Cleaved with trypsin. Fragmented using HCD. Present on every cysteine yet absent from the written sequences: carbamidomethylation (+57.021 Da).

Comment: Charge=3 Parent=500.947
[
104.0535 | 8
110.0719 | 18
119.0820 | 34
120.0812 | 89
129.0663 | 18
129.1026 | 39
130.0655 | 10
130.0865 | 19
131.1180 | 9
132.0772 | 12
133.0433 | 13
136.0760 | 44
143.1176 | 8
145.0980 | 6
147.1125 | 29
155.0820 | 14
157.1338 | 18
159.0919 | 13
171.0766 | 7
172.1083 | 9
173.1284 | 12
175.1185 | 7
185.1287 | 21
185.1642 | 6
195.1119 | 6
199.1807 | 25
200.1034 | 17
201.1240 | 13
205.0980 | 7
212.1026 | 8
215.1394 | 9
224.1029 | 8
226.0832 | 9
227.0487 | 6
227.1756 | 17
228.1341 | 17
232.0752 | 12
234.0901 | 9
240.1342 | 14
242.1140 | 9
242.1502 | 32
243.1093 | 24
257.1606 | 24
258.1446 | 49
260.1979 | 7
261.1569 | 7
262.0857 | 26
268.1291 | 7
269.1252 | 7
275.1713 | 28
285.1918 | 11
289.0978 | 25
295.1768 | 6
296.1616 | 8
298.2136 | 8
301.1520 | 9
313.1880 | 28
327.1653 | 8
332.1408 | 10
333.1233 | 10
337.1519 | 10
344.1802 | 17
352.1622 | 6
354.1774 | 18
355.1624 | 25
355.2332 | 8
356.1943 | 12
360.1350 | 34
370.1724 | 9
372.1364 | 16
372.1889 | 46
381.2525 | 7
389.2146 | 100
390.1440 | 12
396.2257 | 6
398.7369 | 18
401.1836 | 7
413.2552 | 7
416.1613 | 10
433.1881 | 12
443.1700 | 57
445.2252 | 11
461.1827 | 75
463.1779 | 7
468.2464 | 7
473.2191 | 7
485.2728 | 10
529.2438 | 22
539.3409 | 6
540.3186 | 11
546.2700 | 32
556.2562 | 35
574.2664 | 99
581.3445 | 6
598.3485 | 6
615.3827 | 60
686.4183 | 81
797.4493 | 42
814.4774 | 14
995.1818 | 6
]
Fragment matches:
ion	m/z
y1	147.1125
y2	275.1713
y3	389.2146
y3(2+)	195.1119
y5	615.3827
y6	686.4183
y7	814.4774
b2	262.0857
b3	333.1233
b4	390.1440
b5	461.1827
b6	574.2664
y1-18	129.1026
y1-17	130.0865
y2-18	257.1606
y2-17	258.1446
y3-17	372.1889
y4-17	485.2728
y7-17	797.4493
b4-18	372.1364
b5-18	443.1700
b6-18	556.2562
a2	234.0901
a5	433.1881
a6	546.2700
int(AG)	129.0663
int(AI-28)	157.1338
int(QA-28)	172.1083
int(AI)	185.1287
int(IL-28)	199.1807
int(QA)	200.1034
int(IL)	227.1756
int(IN)	228.1341
int(CA)	232.0752
int(LQ)	242.1502
int(NQ)	243.1093
int(CAG)	289.0978
int(AIL)	298.2136
int(LQA)	313.1880
int(ILQ)	355.2332
int(INQ)	356.1943
int(CAGA)	360.1350
imm. C(cam)	133.0433
Candidate: TCAGAILQALINQK
Conf.: almost certain, 99%
Mods: only the fixed ones | Chemical formula: C64H113N19O20S | Theoretical neutral mass: 1499.8130 Da | Matched intensity: 65% | Cleavages seen: 11 of 13